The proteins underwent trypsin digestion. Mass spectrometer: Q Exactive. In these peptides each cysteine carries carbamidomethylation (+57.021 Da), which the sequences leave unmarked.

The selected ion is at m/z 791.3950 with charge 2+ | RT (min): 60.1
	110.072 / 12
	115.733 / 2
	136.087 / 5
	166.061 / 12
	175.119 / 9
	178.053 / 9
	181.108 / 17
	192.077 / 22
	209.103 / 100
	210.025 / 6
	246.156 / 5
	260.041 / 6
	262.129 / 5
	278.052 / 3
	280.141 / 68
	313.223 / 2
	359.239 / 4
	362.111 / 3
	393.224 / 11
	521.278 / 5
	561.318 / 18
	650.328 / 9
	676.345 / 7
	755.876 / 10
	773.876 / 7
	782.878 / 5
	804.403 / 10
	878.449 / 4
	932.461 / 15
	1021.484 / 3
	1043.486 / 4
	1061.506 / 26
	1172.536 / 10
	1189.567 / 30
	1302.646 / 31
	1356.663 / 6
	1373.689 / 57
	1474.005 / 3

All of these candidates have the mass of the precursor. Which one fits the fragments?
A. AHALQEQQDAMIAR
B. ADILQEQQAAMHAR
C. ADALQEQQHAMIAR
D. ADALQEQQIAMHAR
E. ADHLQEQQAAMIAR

A (AHALQEQQDAMIAR). Compare the matched b and y ions: 17 for A, 3 for B, 6 for C, 3 for D and 6 for E.

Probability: 0.99
Peak annotations: 110.072 imm(H); 175.119 y1; 181.108 a2; 209.103 b2; 246.156 y2; 262.129 b3-H2O; 280.141 b3; 359.239 y3; 393.224 b4; 521.278 b5; 561.318 y5; 650.328 b6; 676.345 y6; 755.876 y13^2; 782.878 precursor-NH3^2; 804.403 y7; 932.461 y8; 1043.486 y9-H2O; 1061.506 y9; 1172.536 y10-NH3; 1189.567 y10; 1302.646 y11; 1356.663 y12-NH3; 1373.689 y12